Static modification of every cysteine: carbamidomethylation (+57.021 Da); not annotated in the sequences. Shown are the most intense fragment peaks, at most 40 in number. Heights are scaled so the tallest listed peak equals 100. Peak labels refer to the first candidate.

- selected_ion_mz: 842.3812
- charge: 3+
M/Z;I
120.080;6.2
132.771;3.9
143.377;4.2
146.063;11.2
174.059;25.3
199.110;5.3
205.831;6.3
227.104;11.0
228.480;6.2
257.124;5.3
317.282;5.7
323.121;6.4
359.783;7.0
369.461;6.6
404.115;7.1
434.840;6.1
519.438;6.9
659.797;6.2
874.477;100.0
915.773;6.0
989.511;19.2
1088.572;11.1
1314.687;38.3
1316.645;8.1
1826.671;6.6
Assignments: 120.080: imm F | 146.063: a1 | 174.059: b1 | 199.110: int(PE-CO) | 227.104: int(PE) | 404.115: b3 | 874.477: y8 | 989.511: y9 | 1088.572: y10 | 1314.687: y12
Best candidate: (+42.01)-MDDFGDNFVQPEVDPAAEFLAR
Estimated confidence: fairly confident
Could also be: nothing close
Molecular formula: C112H161N27O38S
Monoisotopic mass: 2524.1217 Da
Precursor error: +0.0 ppm
Matched intensity: 72%
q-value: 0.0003
Measured neutral mass: 2524.122 Da
Order taken from the database: F4-Q10, P11-E12, P15-R22

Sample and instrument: The study's record names Spodoptera frugiperda and Trichoplusia ni. Conditions of this sample: strain: High Five; material: cells; extract: tryptic peptides, high pH reversed-phase prefractionated; method: MaxQuant Andromeda peak list, HCD FTMS. The protein sample was treated with trypsin for digestion. Note that fragments of known charge are reported as if singly charged.